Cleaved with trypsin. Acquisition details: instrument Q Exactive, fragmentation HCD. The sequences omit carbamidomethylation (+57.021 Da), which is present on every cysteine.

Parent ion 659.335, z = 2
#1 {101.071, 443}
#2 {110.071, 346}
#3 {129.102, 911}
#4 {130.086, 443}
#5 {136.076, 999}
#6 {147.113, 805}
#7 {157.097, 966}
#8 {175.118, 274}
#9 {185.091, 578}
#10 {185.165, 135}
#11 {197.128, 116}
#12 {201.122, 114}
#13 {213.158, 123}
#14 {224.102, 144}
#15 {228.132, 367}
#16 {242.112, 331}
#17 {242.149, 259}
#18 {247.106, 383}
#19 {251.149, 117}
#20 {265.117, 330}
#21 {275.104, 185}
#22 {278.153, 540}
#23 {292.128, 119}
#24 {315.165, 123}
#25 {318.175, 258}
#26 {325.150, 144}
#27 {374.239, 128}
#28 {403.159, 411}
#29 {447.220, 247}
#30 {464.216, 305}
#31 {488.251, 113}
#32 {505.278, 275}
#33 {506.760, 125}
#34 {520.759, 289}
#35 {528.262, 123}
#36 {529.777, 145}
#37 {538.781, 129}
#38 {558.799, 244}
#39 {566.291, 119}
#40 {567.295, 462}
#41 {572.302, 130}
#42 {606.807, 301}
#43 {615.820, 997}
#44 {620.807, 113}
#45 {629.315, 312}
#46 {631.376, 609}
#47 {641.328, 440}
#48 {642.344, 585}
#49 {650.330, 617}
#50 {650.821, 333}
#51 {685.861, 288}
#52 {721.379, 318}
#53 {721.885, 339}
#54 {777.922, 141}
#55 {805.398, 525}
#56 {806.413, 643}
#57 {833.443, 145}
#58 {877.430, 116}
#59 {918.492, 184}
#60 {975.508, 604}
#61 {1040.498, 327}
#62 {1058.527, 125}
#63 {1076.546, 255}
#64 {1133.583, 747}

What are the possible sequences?
SPGTGLYHNLMK
ID confidence: near certain, 99%

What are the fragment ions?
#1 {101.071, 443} ?
#2 {110.071, 346} imm. H
#3 {129.102, 911} y(1)-18
#4 {130.086, 443} y(1)-17
#5 {136.076, 999} imm. Y
#6 {147.113, 805} y(1)
#7 {157.097, 966} a(2)
#8 {175.118, 274} ?
#9 {185.091, 578} b(2)
#10 {185.165, 135} ?
#11 {197.128, 116} ?
#12 {201.122, 114} ?
#13 {213.158, 123} ?
#14 {224.102, 144} b(3)-18
#15 {228.132, 367} internal NL
#16 {242.112, 331} b(3)
#17 {242.149, 259} ?
#18 {247.106, 383} ?
#19 {251.149, 117} ?
#20 {265.117, 330} ?
#21 {275.104, 185} ?
#22 {278.153, 540} y(2)
#23 {292.128, 119} ?
#24 {315.165, 123} ?
#25 {318.175, 258} ?
#26 {325.150, 144} b(4)-18
#27 {374.239, 128} ?
#28 {403.159, 411} ?
#29 {447.220, 247} ?
#30 {464.216, 305} b(9)(2+)
#31 {488.251, 113} y(8)(2+)
#32 {505.278, 275} y(4)
#33 {506.760, 125} ?
#34 {520.759, 289} b(10)(2+)
#35 {528.262, 123} ?
#36 {529.777, 145} y(9)-18(2+)
#37 {538.781, 129} y(9)(2+)
#38 {558.799, 244} ?
#39 {566.291, 119} ?
#40 {567.295, 462} y(10)(2+)
#41 {572.302, 130} ?
#42 {606.807, 301} y(11)-18(2+)
#43 {615.820, 997} y(11)(2+)
#44 {620.807, 113} ?
#45 {629.315, 312} ?
#46 {631.376, 609} ?
#47 {641.328, 440} ?
#48 {642.344, 585} y(5)
#49 {650.330, 617} precursor-18(2+)
#50 {650.821, 333} precursor-17(2+)
#51 {685.861, 288} ?
#52 {721.379, 318} ?
#53 {721.885, 339} ?
#54 {777.922, 141} ?
#55 {805.398, 525} y(6)
#56 {806.413, 643} ?
#57 {833.443, 145} ?
#58 {877.430, 116} ?
#59 {918.492, 184} y(7)
#60 {975.508, 604} y(8)
#61 {1040.498, 327} b(10)
#62 {1058.527, 125} y(9)-18
#63 {1076.546, 255} y(9)
#64 {1133.583, 747} y(10)

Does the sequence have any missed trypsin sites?
There are none.

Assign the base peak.
The signal at m/z 136.076 is annotated imm. Y: the immonium ion of tyrosine.

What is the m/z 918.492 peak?
The peak at m/z 918.492 is assigned to y(7), which represents the last 7 residues (LYHNLMK), charge 1+.